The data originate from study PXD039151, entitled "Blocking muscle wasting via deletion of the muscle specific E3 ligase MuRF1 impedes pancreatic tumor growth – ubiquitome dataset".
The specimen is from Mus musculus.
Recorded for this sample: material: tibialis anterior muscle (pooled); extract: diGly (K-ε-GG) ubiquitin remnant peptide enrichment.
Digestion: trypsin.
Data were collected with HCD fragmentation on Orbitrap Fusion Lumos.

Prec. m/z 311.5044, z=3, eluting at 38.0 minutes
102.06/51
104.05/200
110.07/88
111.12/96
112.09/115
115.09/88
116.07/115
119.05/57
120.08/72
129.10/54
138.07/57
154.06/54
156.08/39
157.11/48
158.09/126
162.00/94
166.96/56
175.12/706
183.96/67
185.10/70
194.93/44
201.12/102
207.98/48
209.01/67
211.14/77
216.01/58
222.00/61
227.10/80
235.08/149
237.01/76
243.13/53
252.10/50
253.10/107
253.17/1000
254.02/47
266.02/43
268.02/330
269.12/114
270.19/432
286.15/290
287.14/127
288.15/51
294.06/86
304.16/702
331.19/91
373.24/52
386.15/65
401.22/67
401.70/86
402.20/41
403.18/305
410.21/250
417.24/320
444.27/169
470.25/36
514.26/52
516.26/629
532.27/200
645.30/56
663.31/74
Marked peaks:
  175.12 y(1)
  304.16 y(2)
  417.24 y(3)
  532.27 y(4)
  663.31 y(5)
  410.21 y(6)(2+)
  270.19 b(2)
  201.12 b(3)(2+)
  516.26 b(4)
  157.11 y(1)-H2O
  158.09 y(1)-NH3
  286.15 y(2)-H2O
  287.14 y(2)-NH3
  514.26 y(4)-H2O
  645.30 y(5)-H2O
  401.70 y(6)-NH3(2+)
  253.17 b(2)-NH3
  373.24 a(3)
  403.18 int(RMD)
  102.06 E immonium
  104.05 M immonium
  112.09 R-NH3 immonium
Candidate peptides:
1. LRMDLER: 0.50
2. IRMDLER: 0.50
Leucine and isoleucine cannot be told apart here.